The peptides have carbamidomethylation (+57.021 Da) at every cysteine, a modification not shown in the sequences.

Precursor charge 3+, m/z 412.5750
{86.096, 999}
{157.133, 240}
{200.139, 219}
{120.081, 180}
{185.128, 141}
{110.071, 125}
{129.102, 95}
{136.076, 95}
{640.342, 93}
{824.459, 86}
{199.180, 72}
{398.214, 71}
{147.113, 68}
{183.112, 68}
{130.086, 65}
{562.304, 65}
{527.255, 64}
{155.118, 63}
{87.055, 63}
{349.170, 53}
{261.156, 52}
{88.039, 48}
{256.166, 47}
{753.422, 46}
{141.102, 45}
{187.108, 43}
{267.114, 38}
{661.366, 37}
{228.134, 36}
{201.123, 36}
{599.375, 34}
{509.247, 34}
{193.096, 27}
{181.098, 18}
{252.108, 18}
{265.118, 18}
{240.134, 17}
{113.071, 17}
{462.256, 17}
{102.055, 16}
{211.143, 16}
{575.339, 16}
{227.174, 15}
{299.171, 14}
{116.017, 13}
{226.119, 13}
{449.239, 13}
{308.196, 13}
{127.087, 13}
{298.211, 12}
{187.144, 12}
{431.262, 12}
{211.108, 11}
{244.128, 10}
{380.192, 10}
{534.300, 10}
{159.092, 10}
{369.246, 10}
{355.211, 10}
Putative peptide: NLAIALIEHNK
How sure: almost certain, 99%
Not ruled out: n/a
Modified residues: none | Molecular formula: C55H94N16O16 | Precursor error: -0.2 ppm | Cleavages seen: 9 of 10 | Protein match: Large ribosomal subunit protein bL17 (rplQ, P56042) | Residues: 23-33 | Precursor neutral mass: 1234.703 Da | Stretches of unproven order: N1-L2
Fragment assignments: imm(L/I) 86.096, a(1) 87.055, imm(E) 102.055, imm(H) 110.071, y(1)-H2O 129.102, y(1)-NH3 130.086, y(1) 147.113, LA-CO internal 157.133, LA internal 185.128, LI-CO internal 199.180, a(2) 200.139, b(2)-NH3 211.108, LI internal 227.174, b(2) 228.134, y(2)-NH3 244.128, HN internal 252.108, AIA internal 256.166, y(2) 261.156, LAI internal 298.211, b(3) 299.171, LAIA internal 369.246, IEH internal 380.192, y(3) 398.214, y(4)-H2O 509.247, y(4) 527.255, y(5) 640.342, y(6) 753.422, y(7) 824.459

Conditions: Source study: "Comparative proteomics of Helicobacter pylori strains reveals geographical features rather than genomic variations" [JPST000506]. Experimental condition: organism: Helicobacter pylori. Proteins were subjected to digestion with trypsin.